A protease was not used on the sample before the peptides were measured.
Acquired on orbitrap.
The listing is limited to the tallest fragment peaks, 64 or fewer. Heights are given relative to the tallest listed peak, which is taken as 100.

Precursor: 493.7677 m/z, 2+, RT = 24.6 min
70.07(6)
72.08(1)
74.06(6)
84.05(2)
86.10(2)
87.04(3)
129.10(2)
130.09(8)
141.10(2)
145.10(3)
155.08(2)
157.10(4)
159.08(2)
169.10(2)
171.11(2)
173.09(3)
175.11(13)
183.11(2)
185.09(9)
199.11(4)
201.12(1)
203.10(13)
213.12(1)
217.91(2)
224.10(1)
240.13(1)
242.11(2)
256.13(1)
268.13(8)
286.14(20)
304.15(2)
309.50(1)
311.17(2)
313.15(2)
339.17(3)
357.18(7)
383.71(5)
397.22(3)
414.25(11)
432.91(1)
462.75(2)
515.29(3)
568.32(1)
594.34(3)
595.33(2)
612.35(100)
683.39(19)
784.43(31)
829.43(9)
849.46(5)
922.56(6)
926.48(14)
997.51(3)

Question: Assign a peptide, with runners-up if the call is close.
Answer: TTTAPTPAAR (99%)

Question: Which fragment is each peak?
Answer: 414.25: y4, 515.29: y5 +T, 612.35: y6 +P, 683.39: y7 +A, 784.43: y8 +T, 203.10: b2 +TT, 304.15: b3 +T, 397.22: y4-NH3, 594.34: y6-H2O, 383.71: y8-H2O²⁺, 185.09: b2-H2O, 286.14: b3-H2O, 357.18: b4-H2O, 74.06: a1, 175.11: a2, 141.10: internal AP-CO, 145.10: internal TA-CO, 155.08: internal TA-H2O, 169.10: internal AP, 171.11: internal PT-CO, 173.09: internal TA, 199.11: internal PT, 240.13: internal PAA, 70.07: imm P

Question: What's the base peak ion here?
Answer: The signal at m/z 612.35 corresponds to y6, namely the last 6 residues (PTPAAR), charge 1+.

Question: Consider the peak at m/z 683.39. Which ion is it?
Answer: The m/z 683.39 peak is y7, meaning the last 7 residues (APTPAAR), charge 1+.

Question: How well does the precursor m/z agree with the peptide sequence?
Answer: Calculated m/z: 493.7669; error: +1.6 ppm.

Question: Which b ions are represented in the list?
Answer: b2 and b3.